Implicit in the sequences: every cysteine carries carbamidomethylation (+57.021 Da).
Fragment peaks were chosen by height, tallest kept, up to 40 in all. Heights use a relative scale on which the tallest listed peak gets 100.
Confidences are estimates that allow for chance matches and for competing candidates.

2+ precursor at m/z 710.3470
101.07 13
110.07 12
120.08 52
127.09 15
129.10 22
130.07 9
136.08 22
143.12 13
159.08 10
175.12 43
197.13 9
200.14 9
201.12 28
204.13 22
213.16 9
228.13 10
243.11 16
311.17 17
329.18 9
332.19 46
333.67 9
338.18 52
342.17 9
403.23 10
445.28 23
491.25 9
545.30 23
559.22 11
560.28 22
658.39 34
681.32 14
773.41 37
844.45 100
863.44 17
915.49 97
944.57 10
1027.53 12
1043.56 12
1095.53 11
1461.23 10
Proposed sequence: FDNQAADLAAVER
Reliability: almost certain, 99%
Mods: none
Chemical formula: C60H94N18O22
Calculated mass: 1418.6790 Da
Mass error: +0.3 ppm
Share of listed intensity explained: 49%
Cleavages seen: 8 of 12
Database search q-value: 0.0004
Observed mass: 1418.679 Da
Order not fixed by the main ion series: F1-N3, V11-E12
Assigned peaks: 175.12: y1, 403.23: y3, 545.30: y5, 658.39: y6, 773.41: y7, 844.45: y8, 915.49: y9, 1043.56: y10, 559.22: b5-NH3, 243.11: internal-NQ, 101.07: imm Q, 120.08: imm F

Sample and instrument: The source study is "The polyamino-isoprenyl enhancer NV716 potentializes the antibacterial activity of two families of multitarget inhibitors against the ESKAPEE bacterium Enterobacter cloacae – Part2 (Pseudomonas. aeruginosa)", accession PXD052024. Sample from Pseudomonas aeruginosa BWHPSA046. Digestion: trypsin. The instrument was Q Exactive Plus. Note that fragments of known charge are reported as if singly charged.